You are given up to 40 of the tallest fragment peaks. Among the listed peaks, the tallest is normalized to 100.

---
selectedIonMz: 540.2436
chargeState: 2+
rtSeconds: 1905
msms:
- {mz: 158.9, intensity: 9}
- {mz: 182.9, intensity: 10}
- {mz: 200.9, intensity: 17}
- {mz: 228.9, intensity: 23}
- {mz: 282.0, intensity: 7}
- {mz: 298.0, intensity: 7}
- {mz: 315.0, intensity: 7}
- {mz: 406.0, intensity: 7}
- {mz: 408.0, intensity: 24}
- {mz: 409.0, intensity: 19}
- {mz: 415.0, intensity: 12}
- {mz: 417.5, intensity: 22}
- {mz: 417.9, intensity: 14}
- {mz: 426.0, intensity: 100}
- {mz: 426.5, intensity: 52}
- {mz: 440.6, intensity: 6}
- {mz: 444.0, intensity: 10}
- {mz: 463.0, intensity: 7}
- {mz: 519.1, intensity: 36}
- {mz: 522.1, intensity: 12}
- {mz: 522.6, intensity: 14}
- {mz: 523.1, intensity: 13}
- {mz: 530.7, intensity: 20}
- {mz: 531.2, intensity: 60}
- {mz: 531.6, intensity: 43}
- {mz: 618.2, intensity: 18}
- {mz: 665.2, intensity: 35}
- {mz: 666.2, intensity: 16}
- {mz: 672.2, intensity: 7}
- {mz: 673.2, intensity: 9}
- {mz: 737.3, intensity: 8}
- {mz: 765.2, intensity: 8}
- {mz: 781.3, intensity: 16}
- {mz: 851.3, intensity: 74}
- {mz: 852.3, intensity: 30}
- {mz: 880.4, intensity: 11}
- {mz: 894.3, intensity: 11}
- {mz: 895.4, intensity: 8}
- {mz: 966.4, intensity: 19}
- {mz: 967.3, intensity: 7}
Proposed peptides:
* LDWQEC(cam)TK: highly likely
Modified residues: carbamidomethylation on C6
Chemical formula: C46H70N12O16S
Monoisotopic mass: 1078.4753 Da
Matched intensity: 52%
Order taken from the database: Q4-E5, C6-K8
Explained peaks: 408.0 -> y3; 665.2 -> y5; 851.3 -> y6; 426.0 -> y6²⁺; 966.4 -> y7; 228.9 -> b2; 415.0 -> b3; 672.2 -> b5; 200.9 -> a2; 531.2 -> precursor-H2O²⁺; 158.9 -> imm W; 666.2 -> y5 isotope; 852.3 -> y6 isotope; 967.3 -> y7 isotope

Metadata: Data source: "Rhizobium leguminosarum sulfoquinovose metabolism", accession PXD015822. Taxonomy: Rhizobium cf. leguminosarum. Experimental condition: material: whole cell lysate; treatment: sulfoquinovose. Enzyme: trypsin. Spectra were acquired by CID fragmentation; the instrument was LTQ Orbitrap Elite. MS2 resolution: low (0.5 m/z tolerance).